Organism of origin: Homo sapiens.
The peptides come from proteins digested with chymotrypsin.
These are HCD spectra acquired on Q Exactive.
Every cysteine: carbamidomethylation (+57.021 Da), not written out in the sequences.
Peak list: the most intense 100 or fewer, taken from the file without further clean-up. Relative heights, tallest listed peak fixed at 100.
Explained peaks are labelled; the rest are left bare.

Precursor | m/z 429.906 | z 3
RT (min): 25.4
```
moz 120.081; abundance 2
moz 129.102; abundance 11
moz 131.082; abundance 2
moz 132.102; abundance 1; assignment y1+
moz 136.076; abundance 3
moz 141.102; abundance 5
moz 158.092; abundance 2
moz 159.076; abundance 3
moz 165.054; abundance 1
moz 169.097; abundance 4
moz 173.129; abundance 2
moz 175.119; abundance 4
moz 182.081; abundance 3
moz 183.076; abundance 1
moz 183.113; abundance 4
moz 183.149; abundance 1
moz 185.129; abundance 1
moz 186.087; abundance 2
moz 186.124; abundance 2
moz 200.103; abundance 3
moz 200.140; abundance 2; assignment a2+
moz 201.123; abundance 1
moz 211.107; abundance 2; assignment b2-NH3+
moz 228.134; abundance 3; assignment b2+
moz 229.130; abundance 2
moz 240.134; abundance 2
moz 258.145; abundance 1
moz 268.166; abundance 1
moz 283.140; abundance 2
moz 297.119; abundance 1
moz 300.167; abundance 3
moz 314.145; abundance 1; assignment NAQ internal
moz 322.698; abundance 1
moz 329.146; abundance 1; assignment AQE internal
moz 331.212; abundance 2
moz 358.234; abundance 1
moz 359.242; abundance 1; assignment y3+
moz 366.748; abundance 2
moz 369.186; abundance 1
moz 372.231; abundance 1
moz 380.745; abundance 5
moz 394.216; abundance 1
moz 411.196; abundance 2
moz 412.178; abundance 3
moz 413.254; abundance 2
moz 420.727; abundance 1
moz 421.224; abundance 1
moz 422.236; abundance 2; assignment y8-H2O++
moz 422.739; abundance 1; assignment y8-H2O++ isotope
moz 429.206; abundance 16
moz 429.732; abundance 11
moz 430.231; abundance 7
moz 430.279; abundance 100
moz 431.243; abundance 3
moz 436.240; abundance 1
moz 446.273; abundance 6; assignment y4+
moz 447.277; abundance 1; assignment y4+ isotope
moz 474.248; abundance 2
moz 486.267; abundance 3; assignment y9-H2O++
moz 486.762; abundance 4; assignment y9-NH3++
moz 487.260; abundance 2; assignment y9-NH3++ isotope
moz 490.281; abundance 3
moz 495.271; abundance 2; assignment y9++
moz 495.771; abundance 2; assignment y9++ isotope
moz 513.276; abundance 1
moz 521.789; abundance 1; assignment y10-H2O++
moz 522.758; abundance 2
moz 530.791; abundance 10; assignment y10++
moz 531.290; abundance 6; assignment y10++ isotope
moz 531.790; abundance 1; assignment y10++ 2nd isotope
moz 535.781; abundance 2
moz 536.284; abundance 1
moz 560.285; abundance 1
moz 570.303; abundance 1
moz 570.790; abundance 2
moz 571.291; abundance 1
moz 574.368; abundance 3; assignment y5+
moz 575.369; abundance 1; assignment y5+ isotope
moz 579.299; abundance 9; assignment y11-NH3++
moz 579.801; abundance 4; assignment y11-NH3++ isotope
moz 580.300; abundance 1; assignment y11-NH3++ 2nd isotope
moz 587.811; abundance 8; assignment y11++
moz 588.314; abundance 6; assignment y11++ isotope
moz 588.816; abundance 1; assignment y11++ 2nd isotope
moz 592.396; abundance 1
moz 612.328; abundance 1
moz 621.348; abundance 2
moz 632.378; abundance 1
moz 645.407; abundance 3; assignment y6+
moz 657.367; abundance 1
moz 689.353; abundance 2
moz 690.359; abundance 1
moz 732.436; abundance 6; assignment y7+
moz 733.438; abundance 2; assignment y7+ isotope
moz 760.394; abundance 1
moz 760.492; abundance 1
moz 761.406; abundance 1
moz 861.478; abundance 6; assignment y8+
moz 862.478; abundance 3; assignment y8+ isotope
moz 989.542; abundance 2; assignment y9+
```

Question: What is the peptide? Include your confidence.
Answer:
  LNAQESAKSARL - 99%